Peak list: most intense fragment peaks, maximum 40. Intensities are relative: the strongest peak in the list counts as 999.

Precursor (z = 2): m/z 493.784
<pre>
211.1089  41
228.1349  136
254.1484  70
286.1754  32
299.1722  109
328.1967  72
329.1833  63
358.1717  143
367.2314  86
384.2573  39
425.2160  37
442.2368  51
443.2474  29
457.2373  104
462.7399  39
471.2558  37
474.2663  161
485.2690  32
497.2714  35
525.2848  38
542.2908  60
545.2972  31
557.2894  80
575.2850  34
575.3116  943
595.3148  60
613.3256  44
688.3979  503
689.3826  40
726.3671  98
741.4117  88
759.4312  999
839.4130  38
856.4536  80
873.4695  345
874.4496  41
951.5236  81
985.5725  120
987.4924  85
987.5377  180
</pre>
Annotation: 211.1089 [b2-NH3+], 228.1349 [b2+], 286.1754 [int(ALT)], 299.1722 [b3+], 328.1967 [y3-H2O+], 329.1833 [y3-NH3+], 358.1717 [int(TQQ)], 457.2373 [y4-NH3+], 471.2558 [int(LTQQ)], 474.2663 [y4+], 485.2690 [p-NH3++], 575.3116 [y5+], 688.3979 [y6+], 741.4117 [y7-H2O+], 759.4312 [y7+], 856.4536 [y8-NH3+], 873.4695 [y8+]
Hits: {"LNALTQQAK": "99%"}
Mods: none
Chemical formula: C42H75N13O14
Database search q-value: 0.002
Source protein: Uncharacterized protein (Amuc_1213, B2URF3)
Location: 61-69
Organism: Akkermansia muciniphila
Neutral mass: 985.553 Da
Stretches of unproven order: Q6-K9

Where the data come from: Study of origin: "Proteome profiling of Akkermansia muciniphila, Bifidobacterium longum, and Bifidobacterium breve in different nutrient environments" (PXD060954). The sample is from Akkermansia muciniphila ATCC BAA-835. Recorded for this sample: strain: ATCC BAA-835; treatment: monoculture; medium: BHI base medium; material: cell pellet; time: 24 h. Proteolysis: trypsin. Spectra from timsTOF Pro.